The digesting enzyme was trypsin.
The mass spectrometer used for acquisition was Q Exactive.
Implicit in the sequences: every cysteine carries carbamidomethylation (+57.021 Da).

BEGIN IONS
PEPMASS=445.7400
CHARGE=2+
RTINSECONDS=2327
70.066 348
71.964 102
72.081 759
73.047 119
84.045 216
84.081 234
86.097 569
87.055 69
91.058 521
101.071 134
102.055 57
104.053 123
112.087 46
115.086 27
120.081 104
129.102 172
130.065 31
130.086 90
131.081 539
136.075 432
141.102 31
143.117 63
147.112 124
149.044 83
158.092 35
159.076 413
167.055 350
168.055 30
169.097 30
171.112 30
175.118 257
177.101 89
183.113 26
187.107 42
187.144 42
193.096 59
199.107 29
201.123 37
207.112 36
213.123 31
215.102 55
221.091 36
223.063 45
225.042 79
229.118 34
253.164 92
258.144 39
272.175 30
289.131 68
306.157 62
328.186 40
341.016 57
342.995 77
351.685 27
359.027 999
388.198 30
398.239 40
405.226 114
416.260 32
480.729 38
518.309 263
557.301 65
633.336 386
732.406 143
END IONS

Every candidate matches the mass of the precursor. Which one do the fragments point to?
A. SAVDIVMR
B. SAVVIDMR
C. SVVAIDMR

A, SAVDIVMR.

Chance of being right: 99%
Identified fragments:
y1: 175.118
y2: 306.157
y3: 405.226
y4: 518.309
y5: 633.336
y6: 732.406
b2: 159.076
b3: 258.144
y1-NH3: 158.092
y2-NH3: 289.131
y3-NH3: 388.198
a2: 131.081
internal AV-CO: 143.117
internal AV: 171.112
internal VD-CO: 187.107
internal DI-CO: 201.123
internal VD: 215.102
internal DI: 229.118
internal VDI: 328.186
Imm-V: 72.081
Imm-L/I: 86.097
Imm-M: 104.053
Imm-R-NH3: 112.087